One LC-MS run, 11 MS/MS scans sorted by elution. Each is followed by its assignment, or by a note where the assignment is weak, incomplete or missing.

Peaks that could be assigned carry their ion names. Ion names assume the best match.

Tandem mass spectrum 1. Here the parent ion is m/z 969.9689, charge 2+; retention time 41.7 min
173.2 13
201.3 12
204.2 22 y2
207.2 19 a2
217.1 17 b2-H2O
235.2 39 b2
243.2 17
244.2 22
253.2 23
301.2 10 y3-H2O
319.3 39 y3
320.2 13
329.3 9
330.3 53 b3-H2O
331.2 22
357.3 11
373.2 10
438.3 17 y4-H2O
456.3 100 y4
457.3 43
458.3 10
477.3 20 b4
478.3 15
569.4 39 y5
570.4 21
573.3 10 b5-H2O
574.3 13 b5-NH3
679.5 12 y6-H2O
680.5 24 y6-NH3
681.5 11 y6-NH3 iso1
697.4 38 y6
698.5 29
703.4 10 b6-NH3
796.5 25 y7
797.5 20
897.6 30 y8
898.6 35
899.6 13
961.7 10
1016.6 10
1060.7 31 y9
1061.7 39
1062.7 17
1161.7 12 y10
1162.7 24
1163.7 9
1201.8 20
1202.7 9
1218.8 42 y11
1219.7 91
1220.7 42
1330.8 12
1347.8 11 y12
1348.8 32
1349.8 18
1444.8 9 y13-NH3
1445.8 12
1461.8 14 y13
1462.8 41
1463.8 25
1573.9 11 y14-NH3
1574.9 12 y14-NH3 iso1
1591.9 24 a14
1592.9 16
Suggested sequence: FSIENEGTYTVQIHDGK via the M+1 peak
Conf.: more likely than not
Not ruled out: FSIENEGTYTVQ(+0.98)IHDGK (less likely)
Species: Homo sapiens
Precursor neutral mass: 1937.923 Da (M+1 peak)

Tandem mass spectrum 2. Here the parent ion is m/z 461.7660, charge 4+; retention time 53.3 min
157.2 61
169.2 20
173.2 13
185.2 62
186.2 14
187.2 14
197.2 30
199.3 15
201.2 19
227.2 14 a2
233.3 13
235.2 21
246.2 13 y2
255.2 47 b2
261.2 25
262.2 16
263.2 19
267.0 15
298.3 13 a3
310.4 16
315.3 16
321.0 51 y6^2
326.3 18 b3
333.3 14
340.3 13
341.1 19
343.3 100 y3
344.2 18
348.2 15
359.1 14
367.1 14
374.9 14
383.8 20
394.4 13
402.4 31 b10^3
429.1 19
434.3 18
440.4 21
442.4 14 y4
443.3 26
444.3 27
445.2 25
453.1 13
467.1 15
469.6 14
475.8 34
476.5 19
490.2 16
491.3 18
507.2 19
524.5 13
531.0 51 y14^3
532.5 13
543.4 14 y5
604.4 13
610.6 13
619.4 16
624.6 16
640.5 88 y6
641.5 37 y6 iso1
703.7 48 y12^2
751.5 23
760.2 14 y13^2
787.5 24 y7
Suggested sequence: (+27.99)-LLALSHEHKFPTVPVK
Conf.: about even
Not ruled out: LLALS(+27.99)HEHKFPTVPVK (less likely)
Precursor neutral mass: 1843.035 Da

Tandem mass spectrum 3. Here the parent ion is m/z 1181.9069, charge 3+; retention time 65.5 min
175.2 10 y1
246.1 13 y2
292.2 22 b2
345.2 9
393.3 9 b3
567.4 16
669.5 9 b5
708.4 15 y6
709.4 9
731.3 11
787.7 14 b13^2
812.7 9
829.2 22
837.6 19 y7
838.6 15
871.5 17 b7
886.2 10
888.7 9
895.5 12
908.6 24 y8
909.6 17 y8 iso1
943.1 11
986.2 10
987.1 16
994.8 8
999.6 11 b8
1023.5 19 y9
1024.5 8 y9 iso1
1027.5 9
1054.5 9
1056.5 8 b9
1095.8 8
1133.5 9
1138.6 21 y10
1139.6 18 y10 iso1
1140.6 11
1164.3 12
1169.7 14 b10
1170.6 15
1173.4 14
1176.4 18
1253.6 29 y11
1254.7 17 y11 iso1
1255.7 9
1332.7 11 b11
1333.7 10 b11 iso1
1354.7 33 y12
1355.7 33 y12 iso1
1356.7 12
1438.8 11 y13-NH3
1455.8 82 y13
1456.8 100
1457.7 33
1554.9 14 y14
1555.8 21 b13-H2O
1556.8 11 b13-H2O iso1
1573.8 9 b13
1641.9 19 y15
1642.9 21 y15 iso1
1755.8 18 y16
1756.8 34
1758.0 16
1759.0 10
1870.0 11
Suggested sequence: KYTFESDKGLYQLTINSVTTDDDAEYTVVAR via the M+1 peak
Conf.: less likely
Not ruled out: KYTFESDKGLYQLTIN(+0.98)SVTTDDDAEYTVVAR (less likely); KYTFESDKGLYQ(+0.98)LTINSVTTDDDAEYTVVAR (less likely)
Precursor neutral mass: 3542.699 Da (M+1 peak)

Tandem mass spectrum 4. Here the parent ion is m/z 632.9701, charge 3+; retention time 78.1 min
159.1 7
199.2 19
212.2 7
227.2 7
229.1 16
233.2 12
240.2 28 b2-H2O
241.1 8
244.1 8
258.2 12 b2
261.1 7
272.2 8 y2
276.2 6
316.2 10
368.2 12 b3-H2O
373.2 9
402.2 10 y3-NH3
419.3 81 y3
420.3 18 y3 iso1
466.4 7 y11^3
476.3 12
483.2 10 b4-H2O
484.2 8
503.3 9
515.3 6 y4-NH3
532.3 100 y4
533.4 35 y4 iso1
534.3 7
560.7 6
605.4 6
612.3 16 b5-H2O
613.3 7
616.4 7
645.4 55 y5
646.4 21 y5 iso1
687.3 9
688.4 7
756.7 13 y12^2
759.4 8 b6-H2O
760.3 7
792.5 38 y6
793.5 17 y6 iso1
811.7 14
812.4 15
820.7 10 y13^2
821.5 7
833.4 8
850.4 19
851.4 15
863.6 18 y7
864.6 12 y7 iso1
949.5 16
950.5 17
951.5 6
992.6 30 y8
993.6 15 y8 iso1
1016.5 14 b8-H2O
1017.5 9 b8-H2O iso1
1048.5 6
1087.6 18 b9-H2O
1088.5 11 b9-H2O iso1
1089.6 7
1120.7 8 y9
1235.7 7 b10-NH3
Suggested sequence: EQQDEFKEAFLLFD(-18.01)R
Conf.: highly likely
Mods: dehydration on D14
Chemical formula: C87H125N21O27
Backbone bonds with an ion: 11 of 14
Species: Homo sapiens
Precursor neutral mass: 1895.888 Da

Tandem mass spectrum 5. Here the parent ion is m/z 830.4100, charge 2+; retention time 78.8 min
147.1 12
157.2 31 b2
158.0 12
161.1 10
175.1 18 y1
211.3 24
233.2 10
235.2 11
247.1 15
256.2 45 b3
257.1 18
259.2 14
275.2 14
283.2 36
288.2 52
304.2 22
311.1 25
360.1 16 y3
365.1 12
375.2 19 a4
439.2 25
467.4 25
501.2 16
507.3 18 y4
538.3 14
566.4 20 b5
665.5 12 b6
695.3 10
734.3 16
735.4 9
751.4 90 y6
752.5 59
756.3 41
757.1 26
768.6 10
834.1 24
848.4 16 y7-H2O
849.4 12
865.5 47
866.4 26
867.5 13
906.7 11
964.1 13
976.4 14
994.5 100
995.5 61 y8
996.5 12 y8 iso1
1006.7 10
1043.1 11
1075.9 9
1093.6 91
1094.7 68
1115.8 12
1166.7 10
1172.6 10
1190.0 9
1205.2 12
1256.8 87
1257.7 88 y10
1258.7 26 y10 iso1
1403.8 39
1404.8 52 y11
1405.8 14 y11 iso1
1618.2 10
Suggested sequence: VGVFYVEN(+0.98)PFFGQR
Conf.: highly likely
Not ruled out: VGVFYVENPFFGQR via the M+1 peak (less likely)
Mods: deamidation on N8
Chemical formula: C80H110N18O21
Backbone bonds with an ion: 9 of 13
Species: Homo sapiens
Precursor neutral mass: 1658.805 Da

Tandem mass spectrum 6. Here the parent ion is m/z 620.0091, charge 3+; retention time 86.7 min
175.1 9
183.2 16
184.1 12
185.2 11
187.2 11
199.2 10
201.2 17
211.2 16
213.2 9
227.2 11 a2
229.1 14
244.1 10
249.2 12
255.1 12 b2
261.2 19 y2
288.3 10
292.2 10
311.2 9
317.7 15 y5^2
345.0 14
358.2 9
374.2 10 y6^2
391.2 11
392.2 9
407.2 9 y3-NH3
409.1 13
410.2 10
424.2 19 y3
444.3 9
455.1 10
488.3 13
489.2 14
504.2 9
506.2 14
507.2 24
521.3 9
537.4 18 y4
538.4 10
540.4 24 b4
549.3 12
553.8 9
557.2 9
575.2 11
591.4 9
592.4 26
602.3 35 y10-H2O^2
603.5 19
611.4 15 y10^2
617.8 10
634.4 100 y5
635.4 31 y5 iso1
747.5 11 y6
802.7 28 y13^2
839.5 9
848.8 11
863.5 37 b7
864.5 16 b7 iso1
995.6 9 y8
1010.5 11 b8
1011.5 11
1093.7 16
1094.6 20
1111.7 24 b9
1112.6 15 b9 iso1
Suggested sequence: (+27.99)-LLERPPEFTLPLYNK
Conf.: highly likely
Mods: formylation on the N-terminus
Chemical formula: C88H136N20O24
Backbone bonds with an ion: 10 of 14
Species: Homo sapiens
Precursor neutral mass: 1857.005 Da

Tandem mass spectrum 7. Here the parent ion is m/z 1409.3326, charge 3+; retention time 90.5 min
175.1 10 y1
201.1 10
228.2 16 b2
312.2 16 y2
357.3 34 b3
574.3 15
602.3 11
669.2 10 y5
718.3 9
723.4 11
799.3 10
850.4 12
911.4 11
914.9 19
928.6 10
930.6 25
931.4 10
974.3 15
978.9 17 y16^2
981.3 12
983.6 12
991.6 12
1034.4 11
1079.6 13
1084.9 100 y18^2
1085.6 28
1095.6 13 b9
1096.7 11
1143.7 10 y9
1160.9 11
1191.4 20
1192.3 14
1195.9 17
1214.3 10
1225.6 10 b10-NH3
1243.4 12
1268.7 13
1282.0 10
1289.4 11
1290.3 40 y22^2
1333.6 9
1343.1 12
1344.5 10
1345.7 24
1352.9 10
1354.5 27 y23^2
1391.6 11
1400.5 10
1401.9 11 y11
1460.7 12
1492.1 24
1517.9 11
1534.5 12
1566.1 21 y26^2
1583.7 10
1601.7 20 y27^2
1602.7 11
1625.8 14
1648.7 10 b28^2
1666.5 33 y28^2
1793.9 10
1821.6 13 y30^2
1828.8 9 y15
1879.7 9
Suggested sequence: LNEIDFYEAFM(+15.99)EEPVTIPDKPNSEEEIVN(+0.98)FVEEHR
Conf.: more likely than not
Not ruled out: LNEIDFYEAFM(+15.99)EEPVTIPDKPN(+0.98)SEEEIVNFVEEHR (less likely)
Species: Homo sapiens
Precursor neutral mass: 4224.976 Da

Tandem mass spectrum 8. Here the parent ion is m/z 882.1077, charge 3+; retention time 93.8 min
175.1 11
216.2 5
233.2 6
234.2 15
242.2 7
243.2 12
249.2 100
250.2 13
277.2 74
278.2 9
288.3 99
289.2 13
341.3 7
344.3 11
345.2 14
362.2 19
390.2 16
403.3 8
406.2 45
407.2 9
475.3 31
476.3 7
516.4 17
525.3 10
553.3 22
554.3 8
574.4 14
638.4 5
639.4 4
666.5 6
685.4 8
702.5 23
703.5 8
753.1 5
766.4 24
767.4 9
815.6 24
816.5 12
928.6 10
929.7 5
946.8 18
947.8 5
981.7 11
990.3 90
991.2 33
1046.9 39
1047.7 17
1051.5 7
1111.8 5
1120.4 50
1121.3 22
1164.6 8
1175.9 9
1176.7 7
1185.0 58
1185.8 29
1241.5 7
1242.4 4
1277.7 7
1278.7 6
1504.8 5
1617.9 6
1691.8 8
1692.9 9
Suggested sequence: unassigned
Precursor neutral mass: 2643.301 Da

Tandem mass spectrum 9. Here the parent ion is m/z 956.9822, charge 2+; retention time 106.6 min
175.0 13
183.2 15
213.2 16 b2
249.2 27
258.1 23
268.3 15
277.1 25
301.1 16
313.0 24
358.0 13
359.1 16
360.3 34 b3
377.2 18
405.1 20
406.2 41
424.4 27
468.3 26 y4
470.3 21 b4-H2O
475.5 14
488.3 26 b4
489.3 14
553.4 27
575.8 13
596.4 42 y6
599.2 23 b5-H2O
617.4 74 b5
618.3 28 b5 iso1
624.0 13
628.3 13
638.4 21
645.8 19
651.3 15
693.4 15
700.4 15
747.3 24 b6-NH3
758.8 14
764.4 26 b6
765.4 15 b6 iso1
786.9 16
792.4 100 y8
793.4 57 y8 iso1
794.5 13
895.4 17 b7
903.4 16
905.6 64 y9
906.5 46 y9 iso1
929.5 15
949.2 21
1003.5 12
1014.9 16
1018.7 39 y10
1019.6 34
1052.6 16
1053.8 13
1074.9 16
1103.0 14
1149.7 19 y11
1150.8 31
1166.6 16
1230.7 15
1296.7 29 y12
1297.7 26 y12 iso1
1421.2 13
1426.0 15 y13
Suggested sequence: (+27.99)-LAM(+15.99)QEFMILPVGASSFK
Conf.: highly likely
Mods: formylation on the N-terminus and oxidation on M3
Chemical formula: C87H137N19O25S2
Backbone bonds with an ion: 10 of 16
Species: Homo sapiens
Precursor neutral mass: 1911.950 Da

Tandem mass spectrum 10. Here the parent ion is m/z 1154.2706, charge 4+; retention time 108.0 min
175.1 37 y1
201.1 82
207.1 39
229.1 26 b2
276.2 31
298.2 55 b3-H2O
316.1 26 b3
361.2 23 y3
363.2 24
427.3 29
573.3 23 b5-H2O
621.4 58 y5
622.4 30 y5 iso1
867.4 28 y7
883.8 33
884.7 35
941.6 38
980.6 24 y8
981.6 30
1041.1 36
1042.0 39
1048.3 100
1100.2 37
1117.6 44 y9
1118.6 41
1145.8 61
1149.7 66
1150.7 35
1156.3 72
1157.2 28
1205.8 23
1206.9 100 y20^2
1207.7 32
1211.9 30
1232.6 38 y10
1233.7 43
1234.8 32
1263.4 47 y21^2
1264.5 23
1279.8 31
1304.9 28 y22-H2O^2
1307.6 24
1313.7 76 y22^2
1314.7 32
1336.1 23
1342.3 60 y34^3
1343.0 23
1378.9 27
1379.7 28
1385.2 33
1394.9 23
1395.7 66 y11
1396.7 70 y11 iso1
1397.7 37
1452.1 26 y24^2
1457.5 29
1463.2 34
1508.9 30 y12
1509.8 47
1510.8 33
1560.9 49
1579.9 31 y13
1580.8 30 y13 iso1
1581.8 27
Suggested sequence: EVSFQSTGESEWKDTNYTLN(+0.98)TDSLDWALYDHLMDFLADR
Conf.: about even
Not ruled out: EVSFQSTGESEWKDTN(+0.98)YTLNTDSLDWALYDHLMDFLADR (less likely)
Precursor neutral mass: 4613.053 Da

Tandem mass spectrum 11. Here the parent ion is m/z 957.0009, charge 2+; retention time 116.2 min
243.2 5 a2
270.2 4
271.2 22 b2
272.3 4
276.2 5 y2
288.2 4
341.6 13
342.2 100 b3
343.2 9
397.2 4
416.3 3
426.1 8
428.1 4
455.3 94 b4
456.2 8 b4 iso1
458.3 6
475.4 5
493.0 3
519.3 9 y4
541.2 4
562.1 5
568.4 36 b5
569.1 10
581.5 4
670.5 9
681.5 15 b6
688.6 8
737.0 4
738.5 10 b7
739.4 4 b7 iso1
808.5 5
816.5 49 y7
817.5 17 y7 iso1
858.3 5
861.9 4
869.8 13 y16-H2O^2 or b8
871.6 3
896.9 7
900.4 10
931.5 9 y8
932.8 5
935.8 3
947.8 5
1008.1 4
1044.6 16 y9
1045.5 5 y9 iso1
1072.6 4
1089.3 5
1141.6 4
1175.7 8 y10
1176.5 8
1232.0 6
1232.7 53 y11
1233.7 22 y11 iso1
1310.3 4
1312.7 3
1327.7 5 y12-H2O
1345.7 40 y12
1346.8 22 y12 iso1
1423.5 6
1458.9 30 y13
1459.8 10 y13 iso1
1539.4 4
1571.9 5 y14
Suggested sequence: (+27.99)-ELAILLGMLDPAEKDEK
Conf.: highly likely
Mods: formylation on the N-terminus
Chemical formula: C84H141N19O29S
Backbone bonds with an ion: 11 of 16
Species: Homo sapiens
Precursor neutral mass: 1911.987 Da

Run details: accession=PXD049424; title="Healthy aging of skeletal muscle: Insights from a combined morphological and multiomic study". Sample from Homo sapiens. Experimental condition: material: skeletal muscle biopsy; clinical group: healthy (no neuromuscular disorder); extract: whole tissue protein lysate, tryptic digest. Proteins were subjected to digestion with trypsin. The spectra come from Orbitrap Fusion Lumos, and fragmentation was by HCD. Fragment tolerance: 0.5 m/z.